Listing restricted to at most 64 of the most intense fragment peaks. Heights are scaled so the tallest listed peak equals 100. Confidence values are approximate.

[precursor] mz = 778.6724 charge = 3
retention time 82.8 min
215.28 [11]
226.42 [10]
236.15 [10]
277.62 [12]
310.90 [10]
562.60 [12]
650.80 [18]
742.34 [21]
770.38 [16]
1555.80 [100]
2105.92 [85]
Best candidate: NNPDYAIMDERASDPDYYGK
Est. probability: 60%
Fragment annotation:
2105.92  y18+
742.34  y6+
650.80  y11++

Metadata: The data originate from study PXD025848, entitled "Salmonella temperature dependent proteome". In terms of species, the sample is from Salmonella enterica subsp. enterica serovar Typhimurium str. 14028S. Experimental condition: strain: 14028s (NCTC 12023); genotype: wild type; material: whole cell lysate; treatment: growth temperature 20 °C; medium: LB medium. Protease used: trypsin. Analysis was carried out on Q Exactive.